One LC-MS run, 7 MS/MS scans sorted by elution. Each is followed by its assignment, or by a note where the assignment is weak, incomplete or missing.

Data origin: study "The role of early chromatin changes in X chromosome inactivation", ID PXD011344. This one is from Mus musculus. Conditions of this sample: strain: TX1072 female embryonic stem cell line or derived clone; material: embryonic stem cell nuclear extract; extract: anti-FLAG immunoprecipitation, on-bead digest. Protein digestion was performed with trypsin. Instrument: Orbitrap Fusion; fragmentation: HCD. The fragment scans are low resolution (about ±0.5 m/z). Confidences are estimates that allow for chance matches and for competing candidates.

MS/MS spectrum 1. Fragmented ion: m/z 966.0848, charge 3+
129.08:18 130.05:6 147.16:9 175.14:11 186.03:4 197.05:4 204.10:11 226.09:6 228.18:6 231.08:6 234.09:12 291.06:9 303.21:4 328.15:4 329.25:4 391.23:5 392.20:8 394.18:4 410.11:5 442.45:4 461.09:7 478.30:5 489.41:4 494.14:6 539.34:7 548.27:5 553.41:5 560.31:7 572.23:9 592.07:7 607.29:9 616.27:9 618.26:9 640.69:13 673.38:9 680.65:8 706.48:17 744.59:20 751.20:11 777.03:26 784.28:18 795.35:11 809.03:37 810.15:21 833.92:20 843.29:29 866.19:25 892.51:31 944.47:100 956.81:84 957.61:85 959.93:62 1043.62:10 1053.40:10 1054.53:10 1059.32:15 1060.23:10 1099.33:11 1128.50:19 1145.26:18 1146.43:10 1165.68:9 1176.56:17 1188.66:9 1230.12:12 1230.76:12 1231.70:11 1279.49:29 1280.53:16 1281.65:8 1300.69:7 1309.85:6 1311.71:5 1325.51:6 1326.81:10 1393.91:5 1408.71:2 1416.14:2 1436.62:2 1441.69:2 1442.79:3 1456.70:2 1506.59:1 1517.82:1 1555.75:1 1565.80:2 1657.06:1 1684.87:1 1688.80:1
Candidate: M[Oxidation]ENCLGDSRHEAEKPETSENTETSGK via the M+1 peak
Probability: 60%
Runners-up: M[Oxidation]ENCLGDSRHEAEKPETSEN[Deamidated]TETSGK, probability 35%
Either deamidation, or the instrument picked a heavier isotope.
Protein match: LIM domain and actin-binding protein 1 (Lima1, Q9ERG0)
Fragment assignments (top candidate): 129.08 y1-H2O, 147.16 y1, 186.03 y2-H2O, 204.10 y2, 291.06 y3, 391.23 b3, 392.20 y4, 494.14 b4, 572.23 b15 3+, 592.07 y11 2+, 607.29 b5, 680.65 b12 2+, 706.48 y19 3+, 751.20 a7, 795.35 y15-H2O 2+ or y22-H2O 3+, 809.03 b14 2+, 866.19 b8, 959.93 parent-H2O 3+, 1053.40 y10, 1059.32 y19 2+, 1128.50 b20-H2O 2+, 1145.26 y21 2+, 1279.49 y12, 1280.53 y12 M+1

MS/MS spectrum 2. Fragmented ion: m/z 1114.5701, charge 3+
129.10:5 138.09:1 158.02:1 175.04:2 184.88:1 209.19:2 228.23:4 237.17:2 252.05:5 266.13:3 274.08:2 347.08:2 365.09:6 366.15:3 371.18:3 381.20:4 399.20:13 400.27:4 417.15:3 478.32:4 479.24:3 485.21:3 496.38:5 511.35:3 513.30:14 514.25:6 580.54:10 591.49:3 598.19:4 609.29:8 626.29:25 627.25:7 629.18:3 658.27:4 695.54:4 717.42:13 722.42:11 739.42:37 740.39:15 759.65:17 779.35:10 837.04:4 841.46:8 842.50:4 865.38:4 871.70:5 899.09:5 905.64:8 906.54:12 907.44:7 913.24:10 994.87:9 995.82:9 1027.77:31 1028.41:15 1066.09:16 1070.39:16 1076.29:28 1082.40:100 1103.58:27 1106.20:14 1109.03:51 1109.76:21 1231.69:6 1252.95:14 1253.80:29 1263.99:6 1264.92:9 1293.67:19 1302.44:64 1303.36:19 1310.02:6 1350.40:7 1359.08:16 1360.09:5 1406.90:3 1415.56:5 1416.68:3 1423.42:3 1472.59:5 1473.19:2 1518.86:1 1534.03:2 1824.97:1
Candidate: FNHNLLPSETVHKPELS[Phospho]SKTPTSPKTLMK
Probability: 35%
Runners-up: FNHNLLPSETVHKPELSS[Phospho]KTPTSPKTLMK, probability 35%
The peaks do not settle the modification site.
Fragment assignments (top candidate): 129.10 y1-H2O, 371.18 a3, 381.20 b3-H2O, 399.20 b3, 400.27 b3 M+1, 485.21 a4, 513.30 b4, 514.25 b4 M+1, 626.29 b5, 627.25 b5 M+1, 695.54 b12 2+, 717.42 y6, 722.42 b6-NH3, 739.42 b6, 740.39 b6 M+1, 759.65 b13 2+, 905.64 y8, 906.54 b8-NH3 or y24 3+, 913.24 y16 2+, 1027.77 y27 3+, 1082.40 parent-H3PO4 3+, 1103.58 y10, 1109.03 parent-H2O 3+, 1231.69 y11, 1253.80 y22 2+, 1302.44 y23 2+, 1310.02 y24-H3PO4 2+, 1359.08 y24 2+, 1415.56 y25 2+, 1423.42 y26-H3PO4 2+, 1824.97 y16

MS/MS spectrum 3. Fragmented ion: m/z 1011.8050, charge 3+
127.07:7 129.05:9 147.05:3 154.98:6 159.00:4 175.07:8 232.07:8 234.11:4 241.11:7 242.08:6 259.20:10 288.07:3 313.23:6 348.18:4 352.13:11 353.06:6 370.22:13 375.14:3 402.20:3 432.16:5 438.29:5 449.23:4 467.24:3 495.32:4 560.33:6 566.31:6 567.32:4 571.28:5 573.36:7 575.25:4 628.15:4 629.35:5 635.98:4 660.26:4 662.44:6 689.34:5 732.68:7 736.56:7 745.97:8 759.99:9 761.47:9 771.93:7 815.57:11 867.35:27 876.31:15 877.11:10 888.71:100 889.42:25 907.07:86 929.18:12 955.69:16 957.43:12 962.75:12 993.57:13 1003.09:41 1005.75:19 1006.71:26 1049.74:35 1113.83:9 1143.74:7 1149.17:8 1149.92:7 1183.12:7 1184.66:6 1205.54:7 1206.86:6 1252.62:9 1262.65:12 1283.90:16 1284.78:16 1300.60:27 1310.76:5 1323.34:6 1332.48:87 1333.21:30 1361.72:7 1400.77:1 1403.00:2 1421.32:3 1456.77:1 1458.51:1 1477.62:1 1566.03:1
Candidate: GPSQPPTAAQPSGPVNM[Oxidation]EETRPEGGYFSK via the M+1 peak
Probability: 70%
Runners-up: GPSQPPTAAQ[Deamidated]PSGPVNM[Oxidation]EETRPEGGYFSK, probability 15%
Protein match: PALM2-AKAP2 fusion protein (Pakap, O54931)
Fragment assignments (top candidate): 127.07 a2, 129.05 y1-H2O, 147.05 y1, 154.98 b2, 234.11 y2, 352.13 b4-H2O, 370.22 b4, 449.23 b5-H2O, 467.24 b5, 571.28 y10 2+, 635.98 y11 2+, 736.56 b8, 867.35 y8-NH3, 888.71 y25 3+, 929.18 y16 2+, 957.43 y17 2+, 1005.75 parent-H2O 3+, 1049.74 y19 2+, 1113.83 y20 2+, 1149.17 y21 2+, 1184.66 y22 2+, 1252.62 y11-H2O, 1283.90 y24 2+, 1332.48 y25 2+

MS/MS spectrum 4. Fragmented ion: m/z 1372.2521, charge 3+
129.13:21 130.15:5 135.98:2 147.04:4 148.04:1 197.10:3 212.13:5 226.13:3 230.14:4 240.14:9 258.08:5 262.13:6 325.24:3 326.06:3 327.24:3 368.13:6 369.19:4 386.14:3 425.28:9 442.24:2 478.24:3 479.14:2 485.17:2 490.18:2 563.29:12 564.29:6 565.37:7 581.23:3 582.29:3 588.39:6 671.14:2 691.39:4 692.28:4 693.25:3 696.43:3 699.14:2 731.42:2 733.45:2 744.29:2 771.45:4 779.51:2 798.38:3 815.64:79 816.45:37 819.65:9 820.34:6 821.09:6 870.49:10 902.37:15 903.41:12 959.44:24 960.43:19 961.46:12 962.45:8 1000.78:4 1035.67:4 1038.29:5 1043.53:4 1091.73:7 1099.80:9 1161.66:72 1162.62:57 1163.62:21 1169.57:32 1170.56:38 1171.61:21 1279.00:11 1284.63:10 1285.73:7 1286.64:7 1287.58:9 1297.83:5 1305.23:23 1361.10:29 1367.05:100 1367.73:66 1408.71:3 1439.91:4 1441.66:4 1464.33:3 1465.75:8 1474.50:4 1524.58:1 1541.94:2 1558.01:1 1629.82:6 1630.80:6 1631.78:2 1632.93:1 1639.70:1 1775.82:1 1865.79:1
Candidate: QEKPVNGEDKGDSGVDTQNSEGNADEEDPLGPNCYYDK via the M+1 peak
Probability: 95%
Mods: none
Protein match: Protein LSM14 homolog A (Lsm14a, Q8K2F8)
Fragment assignments: 129.13 y1-H2O, 147.04 y1, 230.14 a2, 240.14 b2-H2O, 258.08 b2, 262.13 y2, 386.14 b3, 425.28 y3, 563.29 b10 2+, 565.37 b5-NH3, 588.39 y4, 691.39 y5, 696.43 b6, 819.65 b16-H2O 2+ or b24 3+, 902.37 y7, 959.44 y8, 960.43 y8 M+1, 1043.53 b20 2+, 1099.80 b21-NH3 2+, 1169.57 y10, 1170.56 y21-H2O 2+ or b34-H2O 3+, 1284.63 y11, 1285.73 y11 M+1, 1287.58 y23 2+, 1367.73 b13-NH3, 1441.66 b14, 1464.33 b28-H2O 2+

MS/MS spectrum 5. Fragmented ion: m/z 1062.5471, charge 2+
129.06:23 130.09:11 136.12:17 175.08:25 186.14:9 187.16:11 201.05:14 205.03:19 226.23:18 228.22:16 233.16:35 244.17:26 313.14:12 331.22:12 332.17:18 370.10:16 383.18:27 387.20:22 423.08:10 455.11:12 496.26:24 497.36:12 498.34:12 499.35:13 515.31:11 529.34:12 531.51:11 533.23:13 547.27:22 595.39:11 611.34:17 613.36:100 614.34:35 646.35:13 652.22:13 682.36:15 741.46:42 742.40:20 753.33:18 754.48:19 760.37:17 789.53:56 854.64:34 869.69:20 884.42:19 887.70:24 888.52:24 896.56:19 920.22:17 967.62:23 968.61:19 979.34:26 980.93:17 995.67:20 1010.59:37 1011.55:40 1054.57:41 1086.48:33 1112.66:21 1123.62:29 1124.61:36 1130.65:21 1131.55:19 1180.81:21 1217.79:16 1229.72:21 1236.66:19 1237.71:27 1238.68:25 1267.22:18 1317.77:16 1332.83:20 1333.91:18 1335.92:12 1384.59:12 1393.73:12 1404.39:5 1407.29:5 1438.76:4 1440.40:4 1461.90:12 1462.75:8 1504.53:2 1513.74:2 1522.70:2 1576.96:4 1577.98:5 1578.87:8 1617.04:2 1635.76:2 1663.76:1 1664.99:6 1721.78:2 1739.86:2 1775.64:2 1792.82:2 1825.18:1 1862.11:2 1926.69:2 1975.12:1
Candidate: TMVQSPSGVILQ[Deamidated]EAADIHAR
Probability: 80%
Runners-up: TMVQSPSGVILQEAADIHAR via the M+1 peak, probability 5%
Protein match: Desmoplakin (Dsp, E9Q557)
Fragment assignments (top candidate): 175.08 y1, 205.03 a2, 228.22 y2-H2O, 233.16 b2, 332.17 b3, 383.18 y3, 496.26 y4, 529.34 b5-H2O, 547.27 b5, 611.34 y5, 682.36 y6, 753.33 y7, 760.37 a8, 789.53 y15 2+, 1011.55 y9, 1124.61 y10, 1237.71 y11, 1238.68 y11 M+1, 1393.73 y13, 1513.74 b15, 1577.98 y15, 1664.99 y16, 1792.82 y17

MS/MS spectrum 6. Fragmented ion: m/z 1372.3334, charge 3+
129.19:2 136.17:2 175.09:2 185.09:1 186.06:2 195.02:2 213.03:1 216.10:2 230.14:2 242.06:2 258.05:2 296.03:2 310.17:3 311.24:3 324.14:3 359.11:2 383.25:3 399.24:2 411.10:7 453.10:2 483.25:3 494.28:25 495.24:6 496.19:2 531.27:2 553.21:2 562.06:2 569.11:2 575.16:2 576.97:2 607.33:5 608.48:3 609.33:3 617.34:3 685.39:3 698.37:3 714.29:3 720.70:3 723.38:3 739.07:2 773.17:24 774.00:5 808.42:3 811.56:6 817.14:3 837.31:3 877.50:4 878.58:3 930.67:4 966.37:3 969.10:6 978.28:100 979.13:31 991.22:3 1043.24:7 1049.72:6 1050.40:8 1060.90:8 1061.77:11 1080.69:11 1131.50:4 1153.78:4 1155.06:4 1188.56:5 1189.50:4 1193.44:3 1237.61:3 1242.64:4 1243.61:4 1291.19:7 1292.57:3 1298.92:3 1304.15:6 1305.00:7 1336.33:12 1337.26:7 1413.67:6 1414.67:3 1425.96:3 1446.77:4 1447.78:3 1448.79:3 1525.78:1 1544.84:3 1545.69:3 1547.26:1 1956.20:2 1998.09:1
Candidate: SKGPLSQLCDTNEAVEETQEPPESPPLSASNASLLPSYK via the M+1 peak
Probability: 70%
Runners-up: SKGPLSQLCDTN[Deamidated]EAVEETQEPPESPPLSASNASLLPSYK, probability 10%
Either deamidation, or the instrument picked a heavier isotope.
Fragment assignments (top candidate): 129.19 y1-H2O, 136.17 immonium Y, 216.10 b2, 310.17 y2, 483.25 b5, 494.28 y4, 495.24 y4 M+1, 607.33 y5, 698.37 b7, 773.17 y15 2+, 811.56 b8, 978.28 y19 2+, 1061.77 y10-H2O, 1080.69 b20 2+, 1237.61 y12, 1544.84 y15, 1545.69 y15 M+1

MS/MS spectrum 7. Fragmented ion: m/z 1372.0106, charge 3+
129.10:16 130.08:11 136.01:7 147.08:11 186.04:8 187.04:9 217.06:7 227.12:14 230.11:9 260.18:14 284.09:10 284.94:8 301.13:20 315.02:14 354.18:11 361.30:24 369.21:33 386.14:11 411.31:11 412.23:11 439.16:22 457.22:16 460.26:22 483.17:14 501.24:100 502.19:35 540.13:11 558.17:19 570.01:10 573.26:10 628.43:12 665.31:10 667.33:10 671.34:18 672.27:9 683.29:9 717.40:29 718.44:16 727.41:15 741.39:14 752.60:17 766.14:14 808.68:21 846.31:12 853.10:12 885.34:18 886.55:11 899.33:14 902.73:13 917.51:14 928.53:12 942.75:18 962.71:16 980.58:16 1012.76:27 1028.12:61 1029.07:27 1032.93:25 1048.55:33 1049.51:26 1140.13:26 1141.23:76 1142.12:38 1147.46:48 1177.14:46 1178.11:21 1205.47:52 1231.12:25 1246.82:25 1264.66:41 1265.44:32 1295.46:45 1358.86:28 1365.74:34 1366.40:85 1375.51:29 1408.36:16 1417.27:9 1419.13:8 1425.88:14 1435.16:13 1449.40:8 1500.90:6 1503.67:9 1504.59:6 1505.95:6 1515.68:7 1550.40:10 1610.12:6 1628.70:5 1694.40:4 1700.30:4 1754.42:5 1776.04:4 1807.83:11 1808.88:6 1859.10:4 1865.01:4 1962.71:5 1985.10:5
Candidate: GKAEDPEGTTEQ[Deamidated]ETGGSSAPEPLEVIKEVVSEDGTVVTIK
Probability: 70%
Runners-up: GKAEDPEGTTEQETGGSSAPEPLEVIKEVVSEDGTVVTIK via the M+1 peak, probability 10%
Either deamidation, or the instrument picked a heavier isotope.
Fragment assignments (top candidate): 129.10 y1-H2O or b3 2+, 147.08 y1, 186.04 b2, 260.18 y2, 361.30 y3, 369.21 b4-NH3, 386.14 b4, 460.26 y4, 483.17 b5-H2O, 501.24 b5, 502.19 b5 M+1, 558.17 b11 2+, 717.40 y7, 718.44 y7 M+1, 727.41 b7, 752.60 y14 2+, 885.34 b9, 917.51 b19 2+, 1028.12 y19 2+, 1048.55 y10, 1049.51 y10 M+1, 1141.23 y21 2+, 1147.46 y11, 1177.14 y22 2+, 1205.47 y35 3+, 1246.82 y12, 1366.40 parent-H2O 3+, 1375.51 y13, 1425.88 b28-H2O 2+, 1435.16 b28 2+, 1503.67 y14 or a15, 1694.40 y33 2+, 1807.83 y35 2+, 1865.01 y36 2+